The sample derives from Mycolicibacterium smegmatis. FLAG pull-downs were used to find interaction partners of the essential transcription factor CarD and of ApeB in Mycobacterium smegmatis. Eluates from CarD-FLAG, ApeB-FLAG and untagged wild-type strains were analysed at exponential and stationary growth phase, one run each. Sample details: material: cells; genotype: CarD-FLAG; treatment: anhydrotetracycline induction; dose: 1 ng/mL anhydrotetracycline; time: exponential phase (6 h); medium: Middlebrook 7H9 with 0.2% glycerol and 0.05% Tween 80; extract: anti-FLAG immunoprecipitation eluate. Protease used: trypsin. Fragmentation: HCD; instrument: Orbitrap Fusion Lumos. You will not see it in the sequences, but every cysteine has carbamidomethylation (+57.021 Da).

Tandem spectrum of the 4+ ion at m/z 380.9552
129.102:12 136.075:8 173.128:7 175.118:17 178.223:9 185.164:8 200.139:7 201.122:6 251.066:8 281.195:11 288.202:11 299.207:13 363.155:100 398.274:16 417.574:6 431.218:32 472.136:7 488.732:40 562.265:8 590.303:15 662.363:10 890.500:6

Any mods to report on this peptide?
No modifications to list.

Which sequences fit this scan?
1. KAVVFDDRWASAR [99%]

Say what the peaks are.
y1 = 175.118 | y5 = 590.303 | y7++ = 431.218 | y8++ = 488.732 | y9++ = 562.265 | b2 = 200.139 | b3 = 299.207 | b4 = 398.274 | b3-H2O = 281.195

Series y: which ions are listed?
y1, y5, y7, y8 and y9.

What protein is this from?
Fatty acid synthase (MSMEI_4637, I7GCU8), residues 2052 to 2064.

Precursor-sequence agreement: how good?
That is an error of +1.4 ppm, since the calculated m/z is 380.9547.

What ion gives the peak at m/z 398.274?
The peak at m/z 398.274 comes from b4, that is, the first 4 residues (KAVV), charge 1+.